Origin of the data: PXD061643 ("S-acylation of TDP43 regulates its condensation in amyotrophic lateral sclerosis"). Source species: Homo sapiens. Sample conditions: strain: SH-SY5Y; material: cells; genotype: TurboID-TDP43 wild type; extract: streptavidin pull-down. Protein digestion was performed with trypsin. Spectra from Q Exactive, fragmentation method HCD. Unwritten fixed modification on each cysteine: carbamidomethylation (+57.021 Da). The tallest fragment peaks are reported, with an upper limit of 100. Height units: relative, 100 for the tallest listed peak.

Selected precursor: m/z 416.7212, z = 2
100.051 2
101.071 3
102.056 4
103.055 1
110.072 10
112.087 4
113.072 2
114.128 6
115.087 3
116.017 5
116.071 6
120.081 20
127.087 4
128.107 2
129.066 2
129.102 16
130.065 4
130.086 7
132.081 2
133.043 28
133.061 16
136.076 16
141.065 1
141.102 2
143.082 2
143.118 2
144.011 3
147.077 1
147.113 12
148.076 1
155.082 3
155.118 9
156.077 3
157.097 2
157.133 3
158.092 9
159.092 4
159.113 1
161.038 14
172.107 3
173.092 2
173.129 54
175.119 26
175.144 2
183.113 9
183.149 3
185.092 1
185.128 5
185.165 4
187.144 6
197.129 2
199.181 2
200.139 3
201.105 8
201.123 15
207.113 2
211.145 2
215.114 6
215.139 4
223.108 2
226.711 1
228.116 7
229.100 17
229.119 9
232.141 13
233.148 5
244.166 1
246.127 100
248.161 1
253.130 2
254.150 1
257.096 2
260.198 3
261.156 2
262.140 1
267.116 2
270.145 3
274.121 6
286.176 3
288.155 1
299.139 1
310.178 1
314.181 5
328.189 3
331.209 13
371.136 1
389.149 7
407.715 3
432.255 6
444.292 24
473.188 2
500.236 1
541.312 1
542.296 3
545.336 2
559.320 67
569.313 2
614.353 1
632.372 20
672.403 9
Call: CIDLVGR
Reliability: 0.99
Calculated mass: 831.4273 Da | Explained intensity: 50% | Protein: Splicing factor 3B subunit 1 (SF3B1, O75533) | Residues: 1035-1041 | Species: Homo sapiens | Observed mass: 831.428 Da | Termini: one end was not made by the enzyme | Order not shown by the fragments: none
Fragment matches: 246.13: a2, 559.32: y5, 133.04: a1, 175.12: y1, 444.29: y4, 129.10: int. VG-28, 201.12: int. ID-28, 232.14: y2, 331.21: y3, 672.40: y6, 229.12: int. ID, 158.09: y1-17, 389.15: b3, 215.11: y2-17, 274.12: b2, 314.18: y3-17, 112.09: immonium R-17, 328.19: y6-17(2+), 542.30: y5-17, 407.72: precursor-18(2+), 157.10: int. VG, 371.14: b3-18, 541.31: y5-18